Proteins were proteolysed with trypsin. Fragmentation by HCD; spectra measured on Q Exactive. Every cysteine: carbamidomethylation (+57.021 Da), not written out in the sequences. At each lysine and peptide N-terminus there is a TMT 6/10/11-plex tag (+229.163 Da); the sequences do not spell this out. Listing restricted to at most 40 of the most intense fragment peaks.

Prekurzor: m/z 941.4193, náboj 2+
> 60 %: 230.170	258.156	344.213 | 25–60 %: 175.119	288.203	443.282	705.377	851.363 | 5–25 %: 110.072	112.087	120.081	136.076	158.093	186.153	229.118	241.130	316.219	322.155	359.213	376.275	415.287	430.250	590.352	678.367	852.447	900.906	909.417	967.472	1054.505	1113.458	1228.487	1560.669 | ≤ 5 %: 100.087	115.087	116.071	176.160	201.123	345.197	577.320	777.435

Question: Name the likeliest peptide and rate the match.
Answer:
1. NVFDFDSYNNDM(+15.99)R	very high, 99%

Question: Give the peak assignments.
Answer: 258.156 [y2-64], 344.213 [b1], 230.170 [tag ion], 705.377 [b4], 443.282 [b2], 851.363 [y7-64], 175.119 [y1], 415.287 [a2], 967.472 [b6], 909.417 [precursor-64^2], 316.219 [a1], 322.155 [y2], 158.093 [y1-17], 590.352 [b3], 1113.458 [y9-64], 136.076 [Y immonium], 120.081 [F immonium], 1054.505 [b7], 112.087 [R-17 immonium], 1228.487 [y10-64], 1560.669 [b11], 852.447 [b5]

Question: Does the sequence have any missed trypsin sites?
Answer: None.

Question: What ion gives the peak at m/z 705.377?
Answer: The peak at m/z 705.377 is assigned to b4, which represents the first 4 residues (NVFD), charge 1+.

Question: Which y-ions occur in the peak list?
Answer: y1 and y2.